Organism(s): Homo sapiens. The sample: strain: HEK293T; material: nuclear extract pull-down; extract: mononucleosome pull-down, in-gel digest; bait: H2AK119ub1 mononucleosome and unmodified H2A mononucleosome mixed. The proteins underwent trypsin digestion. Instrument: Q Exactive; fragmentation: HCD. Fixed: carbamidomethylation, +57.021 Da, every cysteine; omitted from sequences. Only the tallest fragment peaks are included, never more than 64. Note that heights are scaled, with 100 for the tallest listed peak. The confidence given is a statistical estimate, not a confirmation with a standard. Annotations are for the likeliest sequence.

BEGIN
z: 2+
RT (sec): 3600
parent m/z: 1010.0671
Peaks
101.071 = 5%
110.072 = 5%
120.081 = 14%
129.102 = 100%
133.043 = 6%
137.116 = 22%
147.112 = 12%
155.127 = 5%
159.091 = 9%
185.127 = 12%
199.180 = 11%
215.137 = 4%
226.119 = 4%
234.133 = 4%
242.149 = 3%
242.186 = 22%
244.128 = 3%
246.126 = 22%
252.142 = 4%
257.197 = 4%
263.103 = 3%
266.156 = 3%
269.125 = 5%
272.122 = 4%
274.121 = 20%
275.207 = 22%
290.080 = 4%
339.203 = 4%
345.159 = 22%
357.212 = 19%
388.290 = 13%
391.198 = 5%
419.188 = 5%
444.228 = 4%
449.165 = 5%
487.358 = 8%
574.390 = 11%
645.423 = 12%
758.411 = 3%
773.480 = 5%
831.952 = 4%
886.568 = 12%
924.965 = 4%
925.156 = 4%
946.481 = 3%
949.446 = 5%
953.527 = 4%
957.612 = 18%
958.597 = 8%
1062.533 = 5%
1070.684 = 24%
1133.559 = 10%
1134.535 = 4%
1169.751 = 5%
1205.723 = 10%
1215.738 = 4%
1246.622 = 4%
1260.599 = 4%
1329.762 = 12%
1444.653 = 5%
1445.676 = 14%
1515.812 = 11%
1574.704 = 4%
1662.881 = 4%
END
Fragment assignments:
129.102 → y1-H2O
1070.684 → y10
242.186 → b2
275.207 → y2
357.212 → b3
957.612 → y9
120.081 → immonium F
388.290 → y3
645.423 → y6
886.568 → y8
147.112 → y1
574.390 → y5
1133.559 → b10
487.358 → y4
133.043 → immonium C(cam)
773.480 → y7
949.446 → b8
449.165 → internal-DFGE
1062.533 → b9
1169.751 → y11
391.198 → internal-KDF
101.071 → immonium Q
339.203 → b3-H2O
831.952 → y15++
444.228 → internal-CVIA
953.527 → y17++
257.197 → y2-H2O
Candidate peptides:
* LKDFGECVIALQASVIKK 99%
Modifications: only the fixed ones
Formula: C91H155N23O26S
Calculated mass: 2018.1234 Da
Protein: Tyrosine-protein kinase BAZ1B (BAZ1B, Q9UIG0)
Position in protein: 1090-1107
Species: Homo sapiens
Measured neutral mass: 2018.120 Da